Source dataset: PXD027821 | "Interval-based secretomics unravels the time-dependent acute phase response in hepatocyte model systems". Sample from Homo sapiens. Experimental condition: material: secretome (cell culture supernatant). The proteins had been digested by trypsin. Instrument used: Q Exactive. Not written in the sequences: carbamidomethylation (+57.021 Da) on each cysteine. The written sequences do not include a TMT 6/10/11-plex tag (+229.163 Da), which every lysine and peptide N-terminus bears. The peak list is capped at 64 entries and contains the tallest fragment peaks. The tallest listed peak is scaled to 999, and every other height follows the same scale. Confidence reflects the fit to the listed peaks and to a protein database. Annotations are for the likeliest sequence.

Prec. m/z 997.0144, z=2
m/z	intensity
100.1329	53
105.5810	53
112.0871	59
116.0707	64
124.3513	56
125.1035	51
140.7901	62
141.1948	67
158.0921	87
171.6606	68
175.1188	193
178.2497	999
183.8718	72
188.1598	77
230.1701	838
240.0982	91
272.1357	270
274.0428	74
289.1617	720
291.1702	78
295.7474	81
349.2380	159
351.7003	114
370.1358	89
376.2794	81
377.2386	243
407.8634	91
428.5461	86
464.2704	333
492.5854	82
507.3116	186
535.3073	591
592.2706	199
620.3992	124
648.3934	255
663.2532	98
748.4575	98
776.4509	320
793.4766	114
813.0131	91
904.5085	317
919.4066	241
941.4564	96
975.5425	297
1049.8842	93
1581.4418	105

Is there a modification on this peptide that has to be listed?
Modifications to report: none.

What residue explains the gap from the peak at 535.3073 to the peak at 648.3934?
That is a gap of 113.0861, so it matches leucine or isoleucine (L/I) (residue mass 113.0841).

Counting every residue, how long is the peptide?
Length: 16 residues.

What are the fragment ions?
175.1188 (y_1), 289.1617 (y_2), 592.2706 (y_5), 919.4066 (y_8), 377.2386 (b_1), 464.2704 (b_2), 535.3073 (b_3), 648.3934 (b_4), 776.4509 (b_5), 904.5085 (b_6), 975.5425 (b_7), 158.0921 (y_1-17), 272.1357 (y_2-17), 507.3116 (a_3), 620.3992 (a_4), 748.4575 (a_5), 112.0871 (R-17 immonium), 230.1701 (intact tag)

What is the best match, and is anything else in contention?
1. FSALQQAVPTESTDNR: confident, 99%

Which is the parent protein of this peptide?
Eukaryotic translation initiation factor 4 gamma 1 (EIF4G1, Q04637), residues 1123 to 1138.